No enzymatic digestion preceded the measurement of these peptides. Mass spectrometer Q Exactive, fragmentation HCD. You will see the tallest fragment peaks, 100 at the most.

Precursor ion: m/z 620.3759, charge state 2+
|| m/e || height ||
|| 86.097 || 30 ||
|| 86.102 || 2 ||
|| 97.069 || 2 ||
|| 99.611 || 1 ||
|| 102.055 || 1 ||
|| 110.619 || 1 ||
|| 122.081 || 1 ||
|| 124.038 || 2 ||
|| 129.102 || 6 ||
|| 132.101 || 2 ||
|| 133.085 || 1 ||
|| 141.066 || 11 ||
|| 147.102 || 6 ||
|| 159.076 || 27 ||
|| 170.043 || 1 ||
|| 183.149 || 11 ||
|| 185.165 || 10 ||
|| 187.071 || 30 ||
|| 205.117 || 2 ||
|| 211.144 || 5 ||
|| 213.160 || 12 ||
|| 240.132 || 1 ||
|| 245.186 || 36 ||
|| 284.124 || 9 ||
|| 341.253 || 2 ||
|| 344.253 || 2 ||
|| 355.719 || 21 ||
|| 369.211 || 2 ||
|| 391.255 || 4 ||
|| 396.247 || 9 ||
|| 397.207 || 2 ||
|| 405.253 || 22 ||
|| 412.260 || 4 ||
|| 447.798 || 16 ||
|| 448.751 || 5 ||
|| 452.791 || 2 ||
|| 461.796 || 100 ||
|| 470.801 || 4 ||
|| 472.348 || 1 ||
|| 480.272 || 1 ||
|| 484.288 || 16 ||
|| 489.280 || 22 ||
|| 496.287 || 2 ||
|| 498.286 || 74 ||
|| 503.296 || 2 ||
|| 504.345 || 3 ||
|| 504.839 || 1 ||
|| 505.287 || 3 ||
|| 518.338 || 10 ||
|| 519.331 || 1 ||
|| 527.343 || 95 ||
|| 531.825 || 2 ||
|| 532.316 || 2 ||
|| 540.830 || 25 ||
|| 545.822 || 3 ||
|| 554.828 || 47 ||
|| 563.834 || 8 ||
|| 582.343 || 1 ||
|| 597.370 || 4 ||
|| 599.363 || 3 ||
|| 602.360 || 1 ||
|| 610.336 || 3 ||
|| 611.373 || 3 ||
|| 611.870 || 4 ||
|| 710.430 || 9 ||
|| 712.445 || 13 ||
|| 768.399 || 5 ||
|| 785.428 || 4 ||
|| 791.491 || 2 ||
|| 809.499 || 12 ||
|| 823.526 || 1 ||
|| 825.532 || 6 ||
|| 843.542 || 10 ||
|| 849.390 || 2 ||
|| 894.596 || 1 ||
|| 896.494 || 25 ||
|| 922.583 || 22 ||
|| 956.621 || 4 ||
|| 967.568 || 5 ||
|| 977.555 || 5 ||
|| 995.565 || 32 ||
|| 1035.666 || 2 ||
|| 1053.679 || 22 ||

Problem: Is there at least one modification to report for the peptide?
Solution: Negative.

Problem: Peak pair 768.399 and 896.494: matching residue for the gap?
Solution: The interval measures 128.095 and matches lysine (K), residue mass 128.095.

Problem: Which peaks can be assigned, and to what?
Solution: 132.101 = y1+, 245.186 = y2+, 344.253 = y3+, 472.348 = y4+, 843.542 = y8+, 956.621 = y9+, 1053.679 = y10+, 527.343 = y10++, 187.071 = b2+, 284.124 = b3+, 397.207 = b4+, 610.336 = b6+, 768.399 = b8+, 896.494 = b9+, 448.751 = b9++, 995.565 = b10+, 498.286 = b10++, 554.828 = b11++, 825.532 = y8-H2O+, 1035.666 = y10-H2O+, 518.338 = y10-H2O++, 977.555 = b10-H2O+, 489.280 = b10-H2O++, 545.822 = b11-H2O++, 159.076 = a2+, 369.211 = a4+, 967.568 = a10+, 611.373 = precursor-H2O++, 183.149 = internal PI-CO, 185.165 = internal VI-CO, 211.144 = internal PI, 213.160 = internal VI, 341.253 = internal KVI, 86.097 = immonium L/I, 102.055 = immonium E, 611.870 = precursor-H2O++ 13C

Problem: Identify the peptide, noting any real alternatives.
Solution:
* GEPIGRGTKVIL (confidence 0.99)

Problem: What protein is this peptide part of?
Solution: Heat shock protein HSP 90-beta (HSP90AB1, P08238), residues 172 to 183; number of other genes with the same peptide: 1.

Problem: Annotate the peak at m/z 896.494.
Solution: Ion b9+ is the peak at m/z 896.494: the first 9 residues (GEPIGRGTK), charge 1+.

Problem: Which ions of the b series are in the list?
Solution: b2, b3, b4, b6, b8, b9, b10 and b11.